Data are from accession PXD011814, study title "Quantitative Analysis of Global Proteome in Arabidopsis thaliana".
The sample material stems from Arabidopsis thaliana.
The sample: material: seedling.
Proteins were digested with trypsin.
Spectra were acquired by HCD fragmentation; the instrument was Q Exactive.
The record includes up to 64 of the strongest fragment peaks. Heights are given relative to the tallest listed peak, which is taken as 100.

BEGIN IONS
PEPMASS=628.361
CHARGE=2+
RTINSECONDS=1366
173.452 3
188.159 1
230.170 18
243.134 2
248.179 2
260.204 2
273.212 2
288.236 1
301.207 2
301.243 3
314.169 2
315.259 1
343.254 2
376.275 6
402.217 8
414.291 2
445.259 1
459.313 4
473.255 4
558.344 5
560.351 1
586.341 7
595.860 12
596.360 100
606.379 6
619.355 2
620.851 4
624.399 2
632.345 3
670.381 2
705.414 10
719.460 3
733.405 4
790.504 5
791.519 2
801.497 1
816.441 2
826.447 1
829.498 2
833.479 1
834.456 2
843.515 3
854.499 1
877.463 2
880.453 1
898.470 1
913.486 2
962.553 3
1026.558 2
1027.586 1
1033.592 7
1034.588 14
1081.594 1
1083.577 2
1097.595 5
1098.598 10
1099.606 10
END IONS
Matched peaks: tag ion (230.170) | y1 (376.275) | b2 (402.217) | a3 (445.259) | y2-CH4SO (459.313) | b3 (473.255) | a4 (558.344) | b4 (586.341) | prec-CH4SO 2+ (596.360) | y3-CH4SO (606.379) | prec-H2O 2+ (619.355) | y3 (670.381) | a5 (705.414) | y4-CH4SO (719.460) | b5 (733.405) | y5-CH4SO (790.504) | b6-CH4SO (816.441) | y5 (854.499) | b6 (880.453)
Top candidate: [TMT6plex]-GDAIFM[Oxidation]K[TMT6plex]
Confidence: 90%
Other candidates: none in contention
Modifications: a TMT 6/10/11-plex tag on the N-terminus, oxidation on M6 and a TMT 6/10/11-plex tag on K7
Elemental formula: C51[13C]8H96N10[15N]2O15S
Theoretical neutral mass: 1254.7048 Da
Explained intensity: 62%
Precursor neutral mass: 1254.707 Da
Residues the ladder does not order: G1-D2